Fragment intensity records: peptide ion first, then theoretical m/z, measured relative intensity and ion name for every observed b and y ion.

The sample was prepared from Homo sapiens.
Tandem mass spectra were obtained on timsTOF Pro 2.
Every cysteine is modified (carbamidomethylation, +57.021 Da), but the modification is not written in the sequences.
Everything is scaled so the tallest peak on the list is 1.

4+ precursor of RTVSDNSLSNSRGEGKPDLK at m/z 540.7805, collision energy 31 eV
1200.63 0.04 y11 / 1086.59 0.02 y10
960.47 0.01 b9 / 902.45 0.04 y17^2+
873.44 0.05 b8 / 858.93 0.06 y16^2+
844.92 0.05 b16^2+ / 843.46 0.05 y8
801.42 0.05 y15^2+ / 786.44 0.06 y7
780.87 0.06 b15^2+ / 760.36 0.44 b7
752.36 0.08 b14^2+ / 744.39 0.19 y14^2+
700.88 0.16 y13^2+ / 673.33 0.28 b6
657.39 0.05 y6 / 644.34 1.00 y12^2+
600.82 0.24 y11^2+ / 600.37 0.05 y5
581.28 0.05 b11^2+ / 559.28 0.54 b5
543.80 0.16 y10^2+ / 480.74 0.07 b9^2+
472.28 0.24 y4 / 444.26 0.23 b4
422.23 0.09 y8^2+ / 380.68 0.13 b7^2+
375.22 0.02 y3 / 357.22 0.13 b3
337.17 0.09 b6^2+ / 260.20 0.18 y2
258.16 0.09 b2 / 236.64 0.11 y4^2+

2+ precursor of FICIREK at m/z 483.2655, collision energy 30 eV
819.42 0.29 b6 / 818.46 0.45 y6
705.37 1.00 y5 / 690.38 0.22 b5
545.34 0.03 y4 / 432.26 0.33 y3

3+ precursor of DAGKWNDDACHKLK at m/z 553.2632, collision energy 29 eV
1286.59 0.24 y10 / 1133.43 0.28 b10
1100.52 0.37 y9 / 986.47 0.48 y8
973.40 0.46 b9 / 902.36 0.36 b8
871.45 0.10 y7 / 787.34 0.51 b7
756.42 0.08 y6 / 756.34 0.60 b13^2+
736.36 1.00 y12^2+ / 707.85 0.30 y11^2+
699.80 0.21 b12^2+ / 685.38 0.62 y5
672.31 0.39 b6 / 643.80 0.76 y10^2+
635.75 0.67 b11^2+ / 558.27 0.52 b5
550.76 0.42 y9^2+ / 525.35 0.33 y4
493.74 0.29 y8^2+ / 451.69 0.48 b8^2+
436.23 0.35 y7^2+ / 378.71 0.21 y6^2+
372.19 0.52 b4

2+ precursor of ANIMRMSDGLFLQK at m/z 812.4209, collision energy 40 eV
1349.67 0.37 b12 / 1325.67 0.06 y11
1236.59 0.37 b11 / 1194.63 0.43 y10
1089.52 0.34 b10 / 976.43 0.50 b9
919.41 0.46 b8 / 820.46 0.47 y7
804.39 0.47 b7 / 705.43 0.89 y6
535.32 0.45 y4 / 388.26 0.56 y3
299.17 1.00 b3 / 275.17 0.47 y2

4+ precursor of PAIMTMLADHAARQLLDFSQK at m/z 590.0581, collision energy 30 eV
1038.52 0.56 y18^2+ / 973.00 0.67 y17^2+
944.46 0.39 b9 / 922.48 0.21 y16^2+
856.96 0.33 y15^2+ / 800.42 0.67 y14^2+
764.90 0.44 y13^2+ / 758.39 0.17 b7
754.38 0.58 b14^2+ / 638.85 0.74 y11^2+
624.30 1.00 y5 / 509.27 0.67 y4
282.18 0.68 b3

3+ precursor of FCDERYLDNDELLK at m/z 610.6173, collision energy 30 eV
1570.65 0.03 b12 / 1213.49 0.16 b9
1099.45 0.16 b8 / 984.42 0.17 b7
959.50 0.25 y8 / 871.34 0.13 b6
846.42 0.24 y7 / 842.37 0.40 b13^2+
841.89 1.00 y13^2+ / 785.83 0.24 b12^2+
761.87 0.76 y12^2+ / 731.39 0.30 y6
704.36 0.33 y11^2+ / 617.35 0.48 y5
550.23 0.36 b8^2+ / 502.32 0.32 y4
492.72 0.37 b7^2+ / 423.13 0.48 b3
260.20 0.59 y2

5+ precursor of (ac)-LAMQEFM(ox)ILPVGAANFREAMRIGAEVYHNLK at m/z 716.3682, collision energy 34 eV
1030.53 0.79 y9 / 967.51 0.51 y16^2+
893.97 0.55 y15^2+ / 715.88 0.17 y12^2+
674.36 0.40 y5 / 511.30 1.00 y4
374.24 0.81 y3